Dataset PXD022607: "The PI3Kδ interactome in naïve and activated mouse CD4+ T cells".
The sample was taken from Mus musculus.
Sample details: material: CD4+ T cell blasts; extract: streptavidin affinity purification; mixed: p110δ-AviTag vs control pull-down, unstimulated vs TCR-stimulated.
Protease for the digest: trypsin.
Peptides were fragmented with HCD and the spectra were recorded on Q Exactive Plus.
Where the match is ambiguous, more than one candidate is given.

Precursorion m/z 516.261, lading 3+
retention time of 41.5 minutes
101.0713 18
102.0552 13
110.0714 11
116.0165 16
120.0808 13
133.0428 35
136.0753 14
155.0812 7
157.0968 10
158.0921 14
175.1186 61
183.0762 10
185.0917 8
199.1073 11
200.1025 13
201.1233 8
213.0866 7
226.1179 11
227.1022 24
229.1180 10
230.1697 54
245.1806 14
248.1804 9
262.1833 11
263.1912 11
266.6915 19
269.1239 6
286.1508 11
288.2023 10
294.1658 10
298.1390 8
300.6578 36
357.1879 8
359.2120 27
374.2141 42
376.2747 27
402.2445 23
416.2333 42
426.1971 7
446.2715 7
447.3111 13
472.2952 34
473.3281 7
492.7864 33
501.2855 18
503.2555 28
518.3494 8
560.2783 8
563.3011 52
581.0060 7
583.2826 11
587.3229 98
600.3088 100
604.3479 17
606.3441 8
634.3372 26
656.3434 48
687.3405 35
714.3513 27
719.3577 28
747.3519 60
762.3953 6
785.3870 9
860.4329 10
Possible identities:
- (+229.16)-EIDC(+57.02)LSPEAQR (confidence 0.99)
Molecular formula: C61[13C]4H108N17[15N]O23S
Cleavages seen: 9 of 10
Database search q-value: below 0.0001
Source protein: Leucine-rich repeat flightless-interacting protein 1 (Lrrfip1, Q3UZ39)
Residues: 11-21
Taxon: Mus musculus
Explained peaks:
175.1186,y1+
374.2141,y3+
503.2555,y4+
600.3088,y5+
300.6578,y5++
687.3405,y6+
359.2120,b1+
472.2952,b2+
587.3229,b3+
747.3519,b4+
860.4329,b5+
158.0921,y1-NH3+
286.1508,y2-NH3+
357.1879,y3-NH3+
583.2826,y5-NH3+
719.3577,a4+
157.0968,int(SP-CO)
185.0917,int(SP)
199.1073,int(PE-CO)
200.1025,int(AQ)
201.1233,int(LS)
227.1022,int(PE)
229.1180,int(ID)
298.1390,int(PEA)
426.1971,int(PEAQ)
101.0713,imm. Q
102.0552,imm. E
133.0428,imm. C(cam)
230.1697,tag ion